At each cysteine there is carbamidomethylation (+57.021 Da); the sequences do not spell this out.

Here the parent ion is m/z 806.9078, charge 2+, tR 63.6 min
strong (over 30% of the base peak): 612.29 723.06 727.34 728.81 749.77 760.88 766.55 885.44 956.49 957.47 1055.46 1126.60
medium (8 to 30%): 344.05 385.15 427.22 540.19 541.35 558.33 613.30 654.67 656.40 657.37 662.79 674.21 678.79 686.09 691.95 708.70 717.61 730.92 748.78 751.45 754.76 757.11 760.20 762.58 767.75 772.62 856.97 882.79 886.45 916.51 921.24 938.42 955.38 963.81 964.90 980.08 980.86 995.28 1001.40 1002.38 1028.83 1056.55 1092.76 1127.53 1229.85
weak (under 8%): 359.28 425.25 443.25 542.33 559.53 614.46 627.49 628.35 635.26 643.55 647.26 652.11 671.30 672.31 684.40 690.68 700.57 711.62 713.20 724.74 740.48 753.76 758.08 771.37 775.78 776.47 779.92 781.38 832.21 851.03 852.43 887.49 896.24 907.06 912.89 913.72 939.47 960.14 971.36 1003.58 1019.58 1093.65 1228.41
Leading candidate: DWGKAVASAN[Deamidated]ARPPTA - 0.98
Formula: C70H109N21O23
Share of listed intensity explained: 41%
Cleavages seen: 12 of 15
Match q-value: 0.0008
Protein match: Probable pyruvate decarboxylase Pdc101 (pdc101, Q92345)
Protein's organism: Schizosaccharomyces pombe
Precursor neutral mass: 1611.801 Da
Residues the ladder does not order: S8-A9, P13-T15
Identified fragments: {"y6": 612.29, "y10": 956.49, "y9": 885.44, "y15^2": 749.77, "y11": 1055.46, "y7": 727.34, "y12": 1126.60, "y10 M+1": 957.47, "y5": 541.35, "b6": 657.37, "b10": 1001.40, "y6 M+1": 613.30, "b5": 558.33, "y14^2": 656.40, "y11 M+1": 1056.55, "y4": 385.15, "b5-18": 540.19, "y12 M+1": 1127.53, "b15^2": 762.58, "b10 M+1": 1002.38, "y9^2": 443.25, "y5 M+1": 542.33, "y8-17": 781.38, "b3": 359.28}

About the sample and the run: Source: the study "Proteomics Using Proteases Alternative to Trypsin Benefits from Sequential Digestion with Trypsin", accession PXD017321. Source species: Schizosaccharomyces pombe OY26. Sample conditions: strain: oy26; material: whole cell lysate; extract: in-gel digest with AspN. The digesting enzyme was Asp-N. Spectra were recorded on LTQ Orbitrap Elite using CID fragmentation. Fragment tolerance: 0.5 m/z.